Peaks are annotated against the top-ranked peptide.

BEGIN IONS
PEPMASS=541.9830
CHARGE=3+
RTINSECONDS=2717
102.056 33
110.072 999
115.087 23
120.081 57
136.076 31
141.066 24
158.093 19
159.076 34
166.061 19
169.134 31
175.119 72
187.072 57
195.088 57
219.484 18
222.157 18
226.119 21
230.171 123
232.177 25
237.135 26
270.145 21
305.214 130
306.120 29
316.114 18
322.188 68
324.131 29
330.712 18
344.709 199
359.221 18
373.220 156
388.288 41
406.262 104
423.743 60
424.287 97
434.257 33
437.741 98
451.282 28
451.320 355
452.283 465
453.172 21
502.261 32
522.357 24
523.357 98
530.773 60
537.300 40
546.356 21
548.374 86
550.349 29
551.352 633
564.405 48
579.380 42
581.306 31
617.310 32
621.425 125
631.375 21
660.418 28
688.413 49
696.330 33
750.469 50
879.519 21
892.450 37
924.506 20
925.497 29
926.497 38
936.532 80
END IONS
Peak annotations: 451.320 y1 | 564.405 y2 | 621.425 y3 | 750.469 y4 | 879.519 y5 | 936.532 y6 | 537.300 y7 2+ | 452.283 b1 | 551.352 b2 | 688.413 b3 | 344.709 b3 2+ | 373.220 b4 2+ | 437.741 b5 2+ | 502.261 b6 2+ | 530.773 b7 2+ | 424.287 a1 | 523.357 a2 | 660.418 a3 | 159.076 int GE-CO | 187.072 int GE | 195.088 int HG | 237.135 int VH | 306.120 int HGE-H2O | 316.114 int GEE | 324.131 int HGE | 453.172 int HGEE | 102.056 imm. E | 110.072 imm. H | 120.081 imm. F | 305.214 whole tag
Interpretation: [+304.2071]-FVHGEEGLK[+304.2071]
Certainty: 99%
Formula: C62[13C]14H120N14[15N]4O20 | Monoisotopic mass: 1622.9277 Da | Explained intensity: 77% | Bonds covered: 8 of 8 | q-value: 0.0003 | Precursor neutral mass: 1622.927 Da

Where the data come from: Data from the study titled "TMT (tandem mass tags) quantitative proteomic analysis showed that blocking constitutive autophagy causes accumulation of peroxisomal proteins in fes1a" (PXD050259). Sample organism: Arabidopsis thaliana. Recorded for this sample: material: seedlings; medium: MS solid medium. The peptides come from proteins digested with trypsin. Recorded with HCD fragmentation (instrument: Q Exactive HF).